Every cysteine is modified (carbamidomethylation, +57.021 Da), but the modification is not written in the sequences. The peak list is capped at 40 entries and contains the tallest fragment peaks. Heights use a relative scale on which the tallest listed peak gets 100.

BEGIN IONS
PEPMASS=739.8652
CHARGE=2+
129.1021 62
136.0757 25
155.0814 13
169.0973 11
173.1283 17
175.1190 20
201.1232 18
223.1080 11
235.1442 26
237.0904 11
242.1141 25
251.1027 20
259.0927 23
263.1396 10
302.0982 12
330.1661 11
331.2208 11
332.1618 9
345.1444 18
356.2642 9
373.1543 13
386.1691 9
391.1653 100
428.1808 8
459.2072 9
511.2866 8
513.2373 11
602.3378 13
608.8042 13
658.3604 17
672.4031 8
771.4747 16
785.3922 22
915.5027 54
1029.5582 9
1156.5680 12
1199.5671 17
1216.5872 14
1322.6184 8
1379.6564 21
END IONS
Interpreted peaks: 175.1190 y(1) +R, 331.2208 y(2) +R, 602.3378 y(5) +AAE, 915.5027 y(8) +IAE, 1216.5872 y(11) +GED, 608.8042 y(11)^2, 1379.6564 y(12) +Y, 263.1396 b(2) +VY, 785.3922 y(7)-17, 1199.5671 y(11)-17, 235.1442 a(2), 302.0982 GED internal, 136.0757 immonium Y
Potential peptides:
* VYGEDIAEAAERR (99%)
Modifications: none
Protein match: Asparagine--tRNA ligase, cytoplasmic (nars-1, Q19722)
Location: 411-423
Taxon: Caenorhabditis elegans
Peptide ends: one end was not made by the enzyme

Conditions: Sample organism: Caenorhabditis elegans. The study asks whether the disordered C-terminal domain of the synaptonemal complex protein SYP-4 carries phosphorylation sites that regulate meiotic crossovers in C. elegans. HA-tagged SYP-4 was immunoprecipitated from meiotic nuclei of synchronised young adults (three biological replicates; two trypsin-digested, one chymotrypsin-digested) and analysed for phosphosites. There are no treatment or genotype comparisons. Recorded for this sample: strain: syp-4::ha(ie29); gfp::cosa-1(meIs8); genotype: HA-tagged SYP-4, GFP-tagged COSA-1; material: meiotic nuclei from germline; time: young adult (48 hours after L1); medium: peptone-enriched nematode growth medium with E. coli OP50; treatment: bait: anti-HA antibody (SYP-4::HA); extract: anti-HA immunoprecipitation, in-gel digestion. The digest was prepared with chymotrypsin.